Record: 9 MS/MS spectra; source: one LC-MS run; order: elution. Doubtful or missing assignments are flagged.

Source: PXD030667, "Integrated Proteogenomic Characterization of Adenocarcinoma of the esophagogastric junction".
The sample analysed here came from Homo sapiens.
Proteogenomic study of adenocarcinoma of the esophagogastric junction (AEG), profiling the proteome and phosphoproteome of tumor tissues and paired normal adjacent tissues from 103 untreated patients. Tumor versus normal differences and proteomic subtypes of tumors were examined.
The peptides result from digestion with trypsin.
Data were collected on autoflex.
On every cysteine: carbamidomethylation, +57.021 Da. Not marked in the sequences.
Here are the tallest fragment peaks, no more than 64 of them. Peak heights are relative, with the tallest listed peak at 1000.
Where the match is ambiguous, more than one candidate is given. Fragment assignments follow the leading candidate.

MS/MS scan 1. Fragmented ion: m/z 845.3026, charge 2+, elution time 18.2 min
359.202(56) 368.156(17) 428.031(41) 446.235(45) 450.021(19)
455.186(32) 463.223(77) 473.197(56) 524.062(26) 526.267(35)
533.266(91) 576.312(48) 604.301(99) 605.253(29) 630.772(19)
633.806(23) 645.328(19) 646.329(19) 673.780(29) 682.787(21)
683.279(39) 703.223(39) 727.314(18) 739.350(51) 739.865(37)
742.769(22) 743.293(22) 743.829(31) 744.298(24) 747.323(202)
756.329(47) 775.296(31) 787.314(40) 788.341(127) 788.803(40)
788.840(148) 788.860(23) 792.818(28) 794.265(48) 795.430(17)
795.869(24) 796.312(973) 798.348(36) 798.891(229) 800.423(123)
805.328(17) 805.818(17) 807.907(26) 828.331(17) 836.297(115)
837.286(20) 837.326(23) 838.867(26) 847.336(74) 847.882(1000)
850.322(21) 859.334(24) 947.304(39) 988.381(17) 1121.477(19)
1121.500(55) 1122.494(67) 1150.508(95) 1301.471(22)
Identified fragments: 463.223 is y5, 576.312 is y6, 605.253 is b5-H3PO4, 645.328 is y7-H3PO4, 703.223 is b5, 796.312 is p-H3PO4^2, 836.297 is p-H2O^2, 947.304 is b7
Peptide call: KYES(ph)DEDS(ph)LGSSGR (prob. 80%); KY(ph)ESDEDS(ph)LGSSGR (prob. 5%)
From protein: Eukaryotic elongation factor 2 kinase (EEF2K, O00418)
Position in protein: 467-480

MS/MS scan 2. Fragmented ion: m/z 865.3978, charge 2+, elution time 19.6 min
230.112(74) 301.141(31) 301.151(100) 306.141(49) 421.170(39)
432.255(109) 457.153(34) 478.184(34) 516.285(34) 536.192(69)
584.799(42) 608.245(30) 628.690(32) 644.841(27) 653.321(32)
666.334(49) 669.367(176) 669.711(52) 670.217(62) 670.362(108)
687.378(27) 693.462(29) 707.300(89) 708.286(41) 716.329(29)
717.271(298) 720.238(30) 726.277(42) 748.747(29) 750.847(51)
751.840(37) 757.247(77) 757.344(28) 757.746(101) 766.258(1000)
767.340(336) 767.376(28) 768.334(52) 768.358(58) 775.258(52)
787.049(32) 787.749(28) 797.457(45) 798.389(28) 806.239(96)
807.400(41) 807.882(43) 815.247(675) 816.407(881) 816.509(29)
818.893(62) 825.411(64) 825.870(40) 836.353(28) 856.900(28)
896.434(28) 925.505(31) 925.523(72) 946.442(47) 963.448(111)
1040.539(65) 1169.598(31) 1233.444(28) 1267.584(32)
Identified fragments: 230.112 is b2, 301.151 is b3, 432.255 is y4, 584.799 is y11-H3PO4^2, 666.334 is y12-H3PO4^2, 669.367 is y7-H3PO4, 707.300 is b6, 750.847 is y13^2, 767.340 is y7, 797.457 is y8-H3PO4, 816.407 is p-H3PO4^2, 925.523 is y9-H3PO4, 963.448 is b8, 1040.539 is y10-H3PO4
Peptide call: TQAYQDQKPGT(ph)SGLR (prob. 90%); TQAYQDQKPGTS(ph)GLR (prob. 10%)
Mods: phosphorylation on T11
Matched intensity: 36%
From protein: Phosphoglucomutase-1 (PGM1, P36871)
Position in protein: 9-23

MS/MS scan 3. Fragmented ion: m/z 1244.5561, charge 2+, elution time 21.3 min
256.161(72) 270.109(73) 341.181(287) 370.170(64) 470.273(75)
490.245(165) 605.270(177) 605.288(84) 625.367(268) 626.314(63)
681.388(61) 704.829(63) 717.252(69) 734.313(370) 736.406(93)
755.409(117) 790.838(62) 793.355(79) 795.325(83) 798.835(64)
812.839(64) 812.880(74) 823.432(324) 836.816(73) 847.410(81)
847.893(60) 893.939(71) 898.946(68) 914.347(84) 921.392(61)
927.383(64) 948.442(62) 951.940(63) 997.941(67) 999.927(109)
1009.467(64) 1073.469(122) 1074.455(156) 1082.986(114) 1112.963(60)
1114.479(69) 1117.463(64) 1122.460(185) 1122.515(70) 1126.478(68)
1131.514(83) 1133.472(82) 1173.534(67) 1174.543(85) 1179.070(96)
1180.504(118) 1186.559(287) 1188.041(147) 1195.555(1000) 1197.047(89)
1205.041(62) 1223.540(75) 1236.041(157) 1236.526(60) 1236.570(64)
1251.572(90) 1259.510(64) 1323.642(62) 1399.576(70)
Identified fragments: 341.181 is b3, 490.245 is y4, 605.270 is y5, 625.367 is b6, 734.313 is y6, 736.406 is b7-H2O, 812.839 is b15-NH3^2, 823.432 is b8-H3PO4, 847.410 is y7, 921.392 is b8, 948.442 is y8, 999.927 is b18^2, 1074.455 is y19^2, 1082.986 is y20-H3PO4^2, 1112.963 is b20-H2O^2, 1122.515 is b21-H3PO4^2, 1131.514 is y21-H3PO4^2, 1133.472 is b10-H2O, 1180.504 is y21^2, 1195.555 is p-H3PO4^2, 1236.041 is p-NH3^2
Peptide call: KPDGVKES(ph)TESSNTTIEDEDVK (prob. 80%); KPDGVKESTES(ph)SNTTIEDEDVK (prob. 5%); KPDGVKESTESS(ph)NTTIEDEDVK (prob. 5%)
From protein: Calcium/calmodulin-dependent protein kinase type II subunit delta (CAMK2D, Q13557)
Position in protein: 323-344

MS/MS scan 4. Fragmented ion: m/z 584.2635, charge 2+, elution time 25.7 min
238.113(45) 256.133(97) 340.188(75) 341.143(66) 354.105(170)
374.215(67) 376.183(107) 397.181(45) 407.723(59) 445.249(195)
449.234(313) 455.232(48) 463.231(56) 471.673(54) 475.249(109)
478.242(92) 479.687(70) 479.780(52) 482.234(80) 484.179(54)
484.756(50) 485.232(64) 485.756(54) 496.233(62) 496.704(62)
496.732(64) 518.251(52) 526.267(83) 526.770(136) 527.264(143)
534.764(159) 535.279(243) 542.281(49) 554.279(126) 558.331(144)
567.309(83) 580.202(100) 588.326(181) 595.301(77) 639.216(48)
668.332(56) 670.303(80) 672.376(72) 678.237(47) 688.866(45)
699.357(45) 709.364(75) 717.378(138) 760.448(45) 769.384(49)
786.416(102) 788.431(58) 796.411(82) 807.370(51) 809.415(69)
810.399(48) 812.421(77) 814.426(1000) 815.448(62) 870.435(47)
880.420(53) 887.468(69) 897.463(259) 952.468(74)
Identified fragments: 256.133 is b3-H3PO4, 340.188 is internal-PEI, 354.105 is b3, 376.183 is y3, 407.723 is y7^2, 449.234 is y8-H3PO4^2, 475.249 is y4, 482.234 is b5-H3PO4, 484.756 is y9-H3PO4^2, 535.279 is p-H3PO4^2, 554.279 is internal-PEIVD, 580.202 is b5, 588.326 is y5, 595.301 is b6-H3PO4, 699.357 is y6-H2O, 717.378 is y6, 796.411 is y7-H2O, 809.415 is b8-H3PO4, 814.426 is y7, 897.463 is y8-H3PO4
Peptide call: TAT(ph)PEIVDNK (prob. 95%)
Mods: phosphorylation on T3
Matched intensity: 52%
From protein: Filamin-B (FLNB, O75369)
Position in protein: 1771-1780

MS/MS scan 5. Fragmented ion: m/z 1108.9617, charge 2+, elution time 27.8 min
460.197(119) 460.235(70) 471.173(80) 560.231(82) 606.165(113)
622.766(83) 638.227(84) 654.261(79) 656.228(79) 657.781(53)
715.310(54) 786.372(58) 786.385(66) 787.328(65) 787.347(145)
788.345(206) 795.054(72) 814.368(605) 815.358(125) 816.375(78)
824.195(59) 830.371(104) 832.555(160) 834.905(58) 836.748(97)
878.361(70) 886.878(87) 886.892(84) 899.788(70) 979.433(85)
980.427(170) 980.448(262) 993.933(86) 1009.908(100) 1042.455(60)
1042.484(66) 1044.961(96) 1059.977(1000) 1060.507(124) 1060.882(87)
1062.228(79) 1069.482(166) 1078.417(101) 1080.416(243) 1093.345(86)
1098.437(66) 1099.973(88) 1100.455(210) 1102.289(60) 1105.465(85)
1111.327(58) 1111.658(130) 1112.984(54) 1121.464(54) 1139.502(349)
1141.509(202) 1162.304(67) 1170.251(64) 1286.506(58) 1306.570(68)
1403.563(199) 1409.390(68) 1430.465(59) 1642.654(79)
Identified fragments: 460.235 is y6, 715.310 is b6, 786.372 is a7, 814.368 is b7, 830.371 is b16-H3PO4^2, 878.361 is y18-NH3^2, 886.892 is y18^2, 980.448 is b9-H3PO4, 1042.455 is y12, 1059.977 is p-H3PO4^2, 1078.417 is b9, 1099.973 is p-H2O^2, 1100.455 is p-NH3^2, 1139.502 is y13, 1403.563 is y15, 1642.654 is b15
Peptide call: (ac)-ASEDNRVPS(ph)PPPTGDDGGGGGR (prob. 90%)
Mods: acetylation on the N-terminus and phosphorylation on S9
Matched intensity: 43%
From protein: Lipopolysaccharide-responsive and beige-like anchor protein (LRBA, P50851)
Position in protein: 2-23

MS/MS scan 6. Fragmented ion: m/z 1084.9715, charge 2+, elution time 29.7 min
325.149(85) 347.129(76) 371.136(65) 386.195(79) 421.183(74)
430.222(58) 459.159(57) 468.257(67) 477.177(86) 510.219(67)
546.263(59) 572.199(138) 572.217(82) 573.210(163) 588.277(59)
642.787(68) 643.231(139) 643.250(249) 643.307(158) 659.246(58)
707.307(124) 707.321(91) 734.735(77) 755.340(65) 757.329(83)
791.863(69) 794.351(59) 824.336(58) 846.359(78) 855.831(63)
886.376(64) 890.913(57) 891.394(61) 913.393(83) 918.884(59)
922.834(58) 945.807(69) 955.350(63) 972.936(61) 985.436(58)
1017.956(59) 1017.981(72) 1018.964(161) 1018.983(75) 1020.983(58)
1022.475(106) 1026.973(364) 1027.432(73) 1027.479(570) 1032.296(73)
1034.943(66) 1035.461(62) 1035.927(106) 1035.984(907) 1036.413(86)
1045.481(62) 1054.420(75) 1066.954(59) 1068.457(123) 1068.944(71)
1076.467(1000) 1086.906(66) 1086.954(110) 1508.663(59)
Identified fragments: 572.199 is y5, 642.787 is b11^2, 643.250 is y6, 707.321 is b12^2, 755.340 is b13-NH3^2, 890.913 is b16-H3PO4^2, 985.436 is b8, 1035.984 is p-H3PO4^2, 1054.420 is y10-NH3, 1076.467 is p-NH3^2
Peptide call: QAQQERDELADEIANS(ph)SGK (prob. 55%); QAQQERDELADEIANSS(ph)GK (prob. 30%)
From protein: Myosin-9 (MYH9, P35579)
Position in protein: 1698-1716

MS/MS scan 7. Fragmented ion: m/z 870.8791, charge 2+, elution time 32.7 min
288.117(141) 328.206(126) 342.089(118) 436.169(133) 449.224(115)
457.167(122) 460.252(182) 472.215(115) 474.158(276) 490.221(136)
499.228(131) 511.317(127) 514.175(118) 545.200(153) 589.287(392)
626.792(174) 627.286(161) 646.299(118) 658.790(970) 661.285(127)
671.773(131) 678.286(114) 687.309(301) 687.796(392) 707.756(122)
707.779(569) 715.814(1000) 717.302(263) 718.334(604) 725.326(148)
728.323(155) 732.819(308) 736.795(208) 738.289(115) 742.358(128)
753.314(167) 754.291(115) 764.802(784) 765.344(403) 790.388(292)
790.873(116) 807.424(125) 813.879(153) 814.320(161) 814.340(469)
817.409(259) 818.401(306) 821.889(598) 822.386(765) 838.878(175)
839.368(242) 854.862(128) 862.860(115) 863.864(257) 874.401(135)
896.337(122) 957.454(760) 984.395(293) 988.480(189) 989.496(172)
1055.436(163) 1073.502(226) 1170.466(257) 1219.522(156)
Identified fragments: 460.252 is y4, 589.287 is y5, 658.790 is y12-H3PO4^2, 687.309 is y13-H3PO4^2, 707.779 is y12^2, 715.814 is y14-H3PO4^2, 718.334 is y6, 764.802 is y14^2, 765.344 is y15-H3PO4^2, 814.340 is y15^2, 817.409 is y7, 821.889 is p-H3PO4^2, 822.386 is p-H3PO4^2 M+1, 838.878 is p-CH4SO^2, 957.454 is y9-H3PO4, 984.395 is y8, 1055.436 is y9, 1170.466 is y10, 1219.522 is y11-H3PO4
Peptide call: LVGGPM(ox)DAS(ph)VEEEGVR (prob. 99%)
Mods: oxidation on M6 and phosphorylation on S9
Matched intensity: 55%
From protein: Cystatin-C (CST3, P01034)
Position in protein: 35-50

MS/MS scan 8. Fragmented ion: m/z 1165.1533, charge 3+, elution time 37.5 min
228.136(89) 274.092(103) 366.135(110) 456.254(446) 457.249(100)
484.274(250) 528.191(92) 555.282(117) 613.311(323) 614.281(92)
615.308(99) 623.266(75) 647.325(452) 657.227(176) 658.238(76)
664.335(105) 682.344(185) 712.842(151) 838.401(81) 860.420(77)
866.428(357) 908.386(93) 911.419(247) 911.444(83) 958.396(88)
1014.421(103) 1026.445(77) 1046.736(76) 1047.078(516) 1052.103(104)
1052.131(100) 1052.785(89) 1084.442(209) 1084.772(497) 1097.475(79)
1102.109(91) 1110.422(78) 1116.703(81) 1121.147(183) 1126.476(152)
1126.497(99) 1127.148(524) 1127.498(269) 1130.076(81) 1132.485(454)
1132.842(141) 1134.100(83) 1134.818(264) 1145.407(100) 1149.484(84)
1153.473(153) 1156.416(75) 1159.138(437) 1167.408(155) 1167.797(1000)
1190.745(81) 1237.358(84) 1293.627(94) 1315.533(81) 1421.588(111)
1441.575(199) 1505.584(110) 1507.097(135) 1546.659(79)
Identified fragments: 456.254 is y4, 484.274 is b4, 555.282 is y10^2, 613.311 is b5, 647.325 is y12^2, 664.335 is y6-H2O, 682.344 is y6, 712.842 is y13^2, 866.428 is y8, 908.386 is b7, 1026.445 is y18-H2O^2, 1046.736 is y26^3, 1084.442 is y27^3, 1084.772 is y27^3 M+1, 1132.485 is p-H3PO4^3, 1159.138 is p-H2O^3, 1293.627 is y12, 1505.584 is y25^2
Peptide call: ELLQES(ph)QEEEEEEEEEMPSKDPSPEPPSR (prob. 90%)
Mods: phosphorylation on S6
Matched intensity: 39%
From protein: Prolyl 3-hydroxylase 3 (P3H3, Q8IVL6)
Position in protein: 689-717

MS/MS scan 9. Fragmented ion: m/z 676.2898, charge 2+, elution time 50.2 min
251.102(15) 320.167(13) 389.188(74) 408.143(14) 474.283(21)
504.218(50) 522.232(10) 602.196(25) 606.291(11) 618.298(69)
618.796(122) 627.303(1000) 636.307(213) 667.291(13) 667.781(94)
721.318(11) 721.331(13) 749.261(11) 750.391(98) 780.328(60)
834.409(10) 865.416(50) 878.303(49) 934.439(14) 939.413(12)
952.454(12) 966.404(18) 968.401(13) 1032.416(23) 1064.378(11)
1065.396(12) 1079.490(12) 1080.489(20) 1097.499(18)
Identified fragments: 320.167 is b2, 389.188 is b3-H3PO4, 474.283 is y3, 504.218 is b4-H3PO4, 602.196 is b4, 627.303 is p-H3PO4^2, 667.291 is p-H2O^2, 667.781 is p-NH3^2, 749.261 is b5, 750.391 is y5, 780.328 is b6-H3PO4, 865.416 is y6, 878.303 is b6, 934.439 is y7-H3PO4, 966.404 is b7-H3PO4, 1032.416 is y7, 1064.378 is b7, 1079.490 is b8-H3PO4, 1097.499 is y8-H3PO4
Peptide call: RYS(ph)DFEWLR (prob. 99%)
Mods: phosphorylation on S3
Matched intensity: 75%
From protein: Sorting nexin-3 (SNX3, O60493)
Position in protein: 70-78